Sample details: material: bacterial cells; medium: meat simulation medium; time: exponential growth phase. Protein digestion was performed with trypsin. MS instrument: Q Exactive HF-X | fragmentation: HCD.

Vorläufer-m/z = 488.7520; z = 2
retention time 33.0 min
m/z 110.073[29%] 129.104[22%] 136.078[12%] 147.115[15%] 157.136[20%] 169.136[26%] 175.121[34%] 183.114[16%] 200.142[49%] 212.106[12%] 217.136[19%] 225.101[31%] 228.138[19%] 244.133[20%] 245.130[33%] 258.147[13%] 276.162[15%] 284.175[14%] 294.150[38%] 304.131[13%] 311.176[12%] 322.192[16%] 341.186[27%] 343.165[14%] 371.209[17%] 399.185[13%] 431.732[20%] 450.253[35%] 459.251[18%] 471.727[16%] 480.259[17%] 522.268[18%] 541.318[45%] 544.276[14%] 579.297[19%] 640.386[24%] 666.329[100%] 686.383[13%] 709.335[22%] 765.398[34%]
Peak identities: {"y1+": 175.121, "y2+": 322.192, "y3+": 450.253, "y4+": 579.297, "y5+": 666.329, "y6+": 765.398, "y7++": 431.732, "b2+": 212.106, "b3+": 311.176, "b3-NH3+": 294.150}
Sequence: NPVSEQFR
Confidence: near certain, 99%
Competing matches: n/a
Modifications: none | Formula: C42H65N13O14 | Explained intensity: 34% | Backbone bonds with an ion: 7 of 7 | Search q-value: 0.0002
Another precursor seems to contribute: NLSHQEIVGLSHK, 3+, precursor 487.94. Ions: y1+ 147.115, b2+ 228.138, y2+ 284.175, y3+ 371.209, y5+ 541.318, y6+ 640.386, b6+ 709.335